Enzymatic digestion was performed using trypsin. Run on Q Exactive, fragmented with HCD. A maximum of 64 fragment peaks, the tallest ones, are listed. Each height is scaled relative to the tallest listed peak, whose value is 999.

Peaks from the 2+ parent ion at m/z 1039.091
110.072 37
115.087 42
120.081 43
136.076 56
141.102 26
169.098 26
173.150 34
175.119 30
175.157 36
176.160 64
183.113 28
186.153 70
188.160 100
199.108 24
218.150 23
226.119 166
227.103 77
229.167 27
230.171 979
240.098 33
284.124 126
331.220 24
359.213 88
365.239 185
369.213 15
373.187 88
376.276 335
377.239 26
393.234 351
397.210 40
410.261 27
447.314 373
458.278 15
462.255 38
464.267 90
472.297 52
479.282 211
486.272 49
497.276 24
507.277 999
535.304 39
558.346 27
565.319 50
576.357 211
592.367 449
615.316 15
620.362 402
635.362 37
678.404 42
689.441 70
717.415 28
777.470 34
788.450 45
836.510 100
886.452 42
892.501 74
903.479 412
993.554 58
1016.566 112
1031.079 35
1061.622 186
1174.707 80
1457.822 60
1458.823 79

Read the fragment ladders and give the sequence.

From precursor m/z 1039.091 and charge 2+, the neutral mass comes to 2076.167 Da.

The y series goes from the C-terminus, and its starting value is water plus a proton (19.018):
y1 376.276: +357.258 = K(+229.16)
y2 447.314: +71.038 = A
y3 576.357: +129.043 = perhaps E
y4 689.441: +113.084 = L/I
y5 836.510: +147.069 = F
y7 1061.622: +225.112 = a gap that could be P + Q
y8 1174.707: +113.085 = L/I
y? 1457.822: +283.115 = a gap that could be P + W
What remains between the final y ion and the whole peptide (MH+)? 619.35 = a gap, left open

Stepping through the b ions from the N-terminus, beginning from a proton (1.007):
b1 393.234: +392.227 = Y with the terminal +229.16
b2 507.277: +114.043 = N
b3 620.362: +113.085 = L/I
b4 717.415: +97.053 = P
b5 788.450: +71.035 = A
b6 903.479: +115.029 = D
b7 1016.566: +113.087 = L/I

Partial sequence: [TMT6plex]-YNLPADL[225.112 Da]FL[129.043 Da]AK[TMT6plex]. Leu and Ile weigh the same, so both are written L.

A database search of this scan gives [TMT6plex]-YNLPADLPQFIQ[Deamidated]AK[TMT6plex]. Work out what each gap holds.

225.112 = PQ (calculated 225.111)
129.043 = Q[Deamidated] (calculated 129.043)
Whole peptide: calculated 2076.166 Da, measured 2076.167.

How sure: 99%
Assignments:
mz,ion
120.081,imm F
136.076,imm Y
141.102,int. PA-CO
169.098,int. PA
226.119,int. PQ
230.171,tag ion
284.124,int. PAD
365.239,a(1)
373.187,int. PQF
376.276,y(1)
393.234,b(1)
397.210,int. LPAD
447.314,y(2)
479.282,a(2)
486.272,int. LPQF
507.277,b(2)
558.346,y(3)-H2O
576.357,y(3)
592.367,a(3)
615.316,int. PQFIQ[Deamidated]
620.362,b(3)
689.441,y(4)
717.415,b(4)
788.450,b(5)
836.510,y(5)
886.452,b(6)-NH3
903.479,b(6)
1016.566,b(7)
1061.622,y(7)
1174.707,y(8)
1457.822,y(11)
1458.823,y(11) 13C